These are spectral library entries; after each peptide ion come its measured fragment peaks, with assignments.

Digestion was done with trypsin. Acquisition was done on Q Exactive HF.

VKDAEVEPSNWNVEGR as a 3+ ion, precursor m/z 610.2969
(120.081) 343
(123.684) 56
(129.103) 999
(130.050) 49
(130.065) 134
(130.086) 77
(133.061) 65
(136.076) 300
(143.118) 68
(147.113) 125
(155.081) 85
(156.077) 88
(157.097) 134
(157.134) 72
(159.077) 152
(159.092) 359 imm. W
(159.113) 79
(166.087) 57
(169.097) 60
(169.134) 97
(171.077) 68
(173.092) 132
(175.119) 168 y1
(183.113) 63
(183.149) 72
(185.092) 90
(187.071) 132
(187.108) 58
(187.144) 70
(197.127) 72
(199.108) 75 b4-NH3²⁺
(201.123) 173
(213.087) 77
(215.139) 156
(217.083) 62
(226.118) 97
(226.155) 65
(227.104) 92
(232.141) 178 y2
(237.123) 95
(239.094) 63
(240.135) 82
(243.133) 86
(244.093) 80
(272.125) 58
(299.063) 105
(316.113) 143 internal-DAE
(355.071) 261
(361.182) 129 y3
(460.253) 126 y4
(543.280) 70 b5
(574.294) 292 y5
(706.296) 71
(760.368) 103 y6
(771.384) 68 b7
(822.405) 62
(874.418) 93 y7
(906.417) 61
(961.439) 69 y8
(1065.520) 65
(1183.491) 68
(1877.407) 77
P(correct): 99%

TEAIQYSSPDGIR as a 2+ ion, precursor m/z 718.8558
(120.081) 256
(126.055) 102
(129.067) 70
(129.103) 543
(136.076) 234 imm. Y
(138.055) 125
(139.086) 55
(143.117) 58 internal-GI-CO
(155.081) 57
(156.077) 119
(157.134) 206 internal-AI-CO
(159.076) 76
(169.097) 83
(171.112) 95 internal-GI
(175.119) 273 y1
(181.098) 68
(185.092) 114 internal-SP
(185.129) 93 internal-AI
(186.124) 74
(187.072) 53
(187.108) 58
(199.108) 205
(201.089) 52 internal-EA
(203.103) 385 a2
(204.085) 56
(212.103) 71
(213.087) 74 b2-H2O
(217.099) 73
(217.675) 88
(226.119) 92
(226.157) 69
(227.102) 236
(231.098) 999 b2
(240.099) 54
(244.167) 92
(262.118) 110
(276.329) 52
(282.108) 69
(302.096) 77
(302.135) 799 b3
(345.225) 575 y3
(347.141) 57
(356.145) 162
(357.142) 99 internal-SPDG
(387.225) 92
(427.183) 115
(557.302) 175 y5
(644.337) 80 y6
(649.348) 62
(683.384) 263
(731.371) 400 y7
(747.381) 134
(749.376) 66
(754.422) 122
(818.404) 52
(883.472) 69
(884.454) 59
(894.433) 389 y8
(1004.473) 61 y9-H2O
(1005.467) 129 y9-NH3
(1022.494) 365 y9
(1135.566) 76 y10
(1206.617) 73 y11
(1264.018) 65
P(correct): 99%

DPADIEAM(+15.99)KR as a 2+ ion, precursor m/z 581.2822
(127.155) 271
(127.966) 306
(129.102) 446
(133.308) 265
(141.103) 313
(175.119) 325 y1
(178.802) 264
(185.093) 999 a2
(211.837) 293
(213.087) 557 b2
(217.562) 552
(266.111) 392 b3-H2O
(284.123) 658 b3
(399.150) 587 b4
(439.538) 303
(472.737) 322
(521.283) 453 y4
(545.393) 351
(586.340) 569
(606.965) 259
(650.326) 416 y5
(699.413) 589 y6-CH4SO
(814.442) 698 y7-CH4SO
(878.440) 390 y7
(879.432) 467
(1094.598) 334
P(correct): 99%

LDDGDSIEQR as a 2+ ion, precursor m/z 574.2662
(129.103) 999
(130.051) 172
(136.076) 264
(141.102) 107
(143.119) 134
(148.061) 125
(155.118) 134
(173.128) 112
(175.119) 524 y1
(183.113) 188
(188.122) 104
(189.087) 209
(201.124) 290 a2
(216.520) 219
(216.540) 136
(217.082) 403
(228.098) 116
(229.119) 164 b2
(235.238) 110
(243.133) 157
(288.119) 140
(303.177) 300 y2
(414.246) 276
(432.223) 190 y3
(439.072) 108
(545.303) 160 y4
(603.362) 135
(632.339) 374 y5
(747.355) 120 y6
(804.383) 278 y7
(816.394) 126
(903.550) 129
(919.416) 364 y8
(1021.904) 109
(1034.443) 289 y9
P(correct): 99%